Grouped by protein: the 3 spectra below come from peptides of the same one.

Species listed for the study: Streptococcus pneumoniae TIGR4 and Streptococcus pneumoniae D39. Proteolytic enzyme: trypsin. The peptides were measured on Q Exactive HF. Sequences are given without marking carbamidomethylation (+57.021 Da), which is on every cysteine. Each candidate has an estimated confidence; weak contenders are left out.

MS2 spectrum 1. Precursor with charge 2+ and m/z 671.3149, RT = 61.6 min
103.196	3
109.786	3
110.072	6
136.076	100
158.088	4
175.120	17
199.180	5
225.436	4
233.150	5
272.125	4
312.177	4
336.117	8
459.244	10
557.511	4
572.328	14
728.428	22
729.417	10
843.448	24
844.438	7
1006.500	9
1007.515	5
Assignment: DGYYDGVIFHR
Reliability: 99%
Labelled peaks: 136.08 imm Y | 843.45 y7 | 728.43 y6 | 175.12 y1 | 572.33 y4 | 459.24 y3 | 1006.50 y8 | 336.12 b3 | 110.07 imm H | 312.18 y2 | 272.13 int. DGV

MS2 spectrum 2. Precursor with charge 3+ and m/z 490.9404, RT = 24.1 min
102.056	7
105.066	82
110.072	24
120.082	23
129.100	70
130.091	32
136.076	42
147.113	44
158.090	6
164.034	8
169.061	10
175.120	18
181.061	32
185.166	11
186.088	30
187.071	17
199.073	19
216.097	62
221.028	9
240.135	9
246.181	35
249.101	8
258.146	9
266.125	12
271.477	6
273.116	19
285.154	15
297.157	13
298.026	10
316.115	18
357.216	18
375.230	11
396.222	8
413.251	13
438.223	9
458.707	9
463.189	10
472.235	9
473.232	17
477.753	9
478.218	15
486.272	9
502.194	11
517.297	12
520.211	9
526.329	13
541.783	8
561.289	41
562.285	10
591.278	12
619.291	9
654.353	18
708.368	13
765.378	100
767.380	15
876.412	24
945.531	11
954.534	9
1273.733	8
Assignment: KGQVIYQHQIEK
Reliability: 99%
Labelled peaks: 765.38 y6-NH3 | 147.11 y1 | 136.08 imm Y | 110.07 imm H | 654.35 y5 | 285.15 int. GQV | 297.16 b3-NH3 | 413.25 b4 | 526.33 b5 | 517.30 y4 | 258.15 y2-H2O | 477.75 b8^2 | 954.53 b8 | 541.78 b9^2 | 396.22 b4-NH3

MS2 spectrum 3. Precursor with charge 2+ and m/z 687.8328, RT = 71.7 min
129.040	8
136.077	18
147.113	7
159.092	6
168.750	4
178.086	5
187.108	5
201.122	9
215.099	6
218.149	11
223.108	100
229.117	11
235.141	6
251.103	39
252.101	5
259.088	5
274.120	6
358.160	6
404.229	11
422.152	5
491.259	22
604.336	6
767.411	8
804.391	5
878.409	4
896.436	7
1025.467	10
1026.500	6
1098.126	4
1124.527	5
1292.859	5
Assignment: SYVEEYISWAK
Reliability: 99%
Labelled peaks: 223.11 a2 | 251.10 b2 | 491.26 y4 | 136.08 imm Y | 218.15 y2 | 229.12 int. VE | 404.23 y3 | 201.12 y2-NH3 | 767.41 y6 | 147.11 y1 | 896.44 y7 | 604.34 y5 | 358.16 int. VEE | 159.09 imm W | 274.12 int. SW | 422.15 int. EEY

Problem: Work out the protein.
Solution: peptidylprolyl isomerase (SPD_1367, A0A0H2ZLJ0, Streptococcus pneumoniae).

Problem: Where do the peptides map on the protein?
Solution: KGQVIYQHQIEK (84-95), SYVEEYISWAK (96-106), DGYYDGVIFHR (317-327).

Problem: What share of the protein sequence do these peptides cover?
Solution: Coverage = 34/466 residues = 7%.